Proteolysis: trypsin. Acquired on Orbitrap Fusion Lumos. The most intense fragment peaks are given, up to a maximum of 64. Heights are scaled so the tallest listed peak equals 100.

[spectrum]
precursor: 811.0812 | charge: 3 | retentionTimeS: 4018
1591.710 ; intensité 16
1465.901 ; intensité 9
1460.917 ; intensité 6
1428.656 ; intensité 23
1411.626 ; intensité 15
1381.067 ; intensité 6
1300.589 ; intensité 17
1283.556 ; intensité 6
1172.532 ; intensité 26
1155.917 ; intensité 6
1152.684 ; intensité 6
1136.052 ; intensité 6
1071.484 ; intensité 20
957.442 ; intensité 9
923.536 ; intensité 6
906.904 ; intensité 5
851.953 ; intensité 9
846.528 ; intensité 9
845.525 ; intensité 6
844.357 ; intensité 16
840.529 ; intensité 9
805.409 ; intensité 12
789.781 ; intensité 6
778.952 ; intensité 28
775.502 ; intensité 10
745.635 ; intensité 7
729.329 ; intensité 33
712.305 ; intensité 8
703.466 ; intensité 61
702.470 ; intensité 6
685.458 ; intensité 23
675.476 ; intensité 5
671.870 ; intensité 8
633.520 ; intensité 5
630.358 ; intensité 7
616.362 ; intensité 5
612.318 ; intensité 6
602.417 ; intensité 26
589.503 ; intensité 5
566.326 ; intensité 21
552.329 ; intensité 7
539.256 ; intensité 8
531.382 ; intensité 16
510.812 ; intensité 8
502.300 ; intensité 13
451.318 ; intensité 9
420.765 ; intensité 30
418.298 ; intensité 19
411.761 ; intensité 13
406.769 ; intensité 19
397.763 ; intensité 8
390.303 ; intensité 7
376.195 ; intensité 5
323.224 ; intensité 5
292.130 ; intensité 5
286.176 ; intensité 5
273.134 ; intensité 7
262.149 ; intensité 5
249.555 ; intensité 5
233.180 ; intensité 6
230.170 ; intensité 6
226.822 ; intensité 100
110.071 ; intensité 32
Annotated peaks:
- 110.07: imm. H
- 262.15: y2
- 286.18: internal-LAT
- 292.13: internal-YQ
- 376.20: y3
- 390.30: a1
- 411.76: b5-H2O++
- 418.30: b1
- 420.77: b5++
- 502.30: b6++
- 531.38: b2
- 539.26: y4
- 566.33: b7++
- 602.42: b3
- 630.36: b8++
- 671.87: b9-H2O++
- 675.48: a4
- 685.46: b4-H2O
- 703.47: b4
- 712.31: y5-NH3
- 729.33: y5
- 805.41: precursor-NH3+++
- 840.53: b5
- 844.36: y6
- 851.95: b12++
- 906.90: y14-NH3++
- 957.44: y7
- 1071.48: y8
- 1172.53: y9
- 1283.56: y10-NH3
- 1300.59: y10
- 1411.63: y11-NH3
- 1428.66: y11
- 1591.71: y12
Assignment: (+304.21)-LLATHYQQTNLDW(+3.99)YNSR
Probability correct: 90%
Mods: a TMTpro tag on the N-terminus and oxidation to kynurenine on W13
Monoisotopic mass: 2430.2253 Da
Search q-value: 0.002
Order not fixed by the main ion series: S16-R17